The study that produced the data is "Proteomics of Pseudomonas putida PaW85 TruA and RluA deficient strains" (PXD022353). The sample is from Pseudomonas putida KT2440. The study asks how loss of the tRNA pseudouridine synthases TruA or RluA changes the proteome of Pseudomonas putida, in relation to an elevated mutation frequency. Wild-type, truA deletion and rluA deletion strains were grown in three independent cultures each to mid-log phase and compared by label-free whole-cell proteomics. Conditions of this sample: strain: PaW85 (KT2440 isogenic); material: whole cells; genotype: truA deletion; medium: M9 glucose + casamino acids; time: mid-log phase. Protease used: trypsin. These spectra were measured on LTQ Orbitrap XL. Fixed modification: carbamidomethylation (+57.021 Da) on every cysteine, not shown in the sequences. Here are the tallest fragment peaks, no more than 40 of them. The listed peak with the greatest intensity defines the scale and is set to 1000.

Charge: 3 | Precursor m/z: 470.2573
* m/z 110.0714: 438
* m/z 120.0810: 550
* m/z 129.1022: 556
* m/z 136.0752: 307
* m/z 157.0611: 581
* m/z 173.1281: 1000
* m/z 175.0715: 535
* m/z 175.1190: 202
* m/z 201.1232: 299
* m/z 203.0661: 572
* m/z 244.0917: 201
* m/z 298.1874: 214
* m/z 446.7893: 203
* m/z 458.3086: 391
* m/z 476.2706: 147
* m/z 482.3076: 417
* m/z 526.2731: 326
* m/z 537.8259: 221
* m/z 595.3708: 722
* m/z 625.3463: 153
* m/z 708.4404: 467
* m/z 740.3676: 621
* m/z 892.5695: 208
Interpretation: SDDQAALLHLLGR (99%)
PTMs: none; Monoisotopic mass: 1407.7470 Da; Error: +2.2 ppm; Matched intensity: 46%; Cleavages seen: 6 of 12; Protein match: Transcriptional regulator, Cro/CI family (PP_4100, Q88FJ5); Species: Pseudomonas putida; Measured neutral mass: 1407.750 Da
Explained peaks: imm. H 110.0714, a2 175.0715, y1 175.1190, b2 203.0661, internal DQ 244.0917, y5^2 298.1874, y8^2 446.7893, y4 458.3086, y9^2 482.3076, y10-NH3^2 537.8259, y5 595.3708, y8 892.5695